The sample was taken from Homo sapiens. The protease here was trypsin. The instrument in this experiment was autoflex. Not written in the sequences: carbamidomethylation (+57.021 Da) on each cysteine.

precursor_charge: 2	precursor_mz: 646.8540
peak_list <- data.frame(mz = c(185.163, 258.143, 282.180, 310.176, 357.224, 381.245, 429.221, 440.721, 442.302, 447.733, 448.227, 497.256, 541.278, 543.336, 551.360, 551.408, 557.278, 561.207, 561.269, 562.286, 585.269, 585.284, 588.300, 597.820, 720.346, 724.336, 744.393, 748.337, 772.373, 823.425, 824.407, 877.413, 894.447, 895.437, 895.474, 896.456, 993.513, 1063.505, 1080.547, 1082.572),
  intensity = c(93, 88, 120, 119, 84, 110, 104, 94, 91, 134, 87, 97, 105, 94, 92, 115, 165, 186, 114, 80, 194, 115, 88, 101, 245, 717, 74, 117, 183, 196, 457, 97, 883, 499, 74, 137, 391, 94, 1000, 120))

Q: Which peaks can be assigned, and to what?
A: 1080.547: y9 | 894.447: y7 | 724.336: y5 | 993.513: y8 | 823.425: y6 | 447.733: y7++ | 282.180: b3-H2O | 310.176: y2 | 561.269: y4 | 381.245: b4-H2O | 429.221: y3-H2O | 497.256: y8++ | 877.413: y7-NH3 | 1063.505: y9-NH3 | 185.163: a2 | 551.360: b6-H2O | 258.143: int. SVA

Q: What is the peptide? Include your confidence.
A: VLSVAVYNHYK
Reliability: confident, 99%

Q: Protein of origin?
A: ATP-dependent clpX-like chaperone, mitochondrial (CLPX, O76031), residues 189 to 199.

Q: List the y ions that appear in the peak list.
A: y2, y4, y5, y6, y7, y8 and y9.

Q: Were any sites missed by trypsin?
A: The peptide contains none.

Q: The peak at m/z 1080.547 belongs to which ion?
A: m/z 1080.547 corresponds to y9, i.e. the last 9 residues (SVAVYNHYK), charge 1+.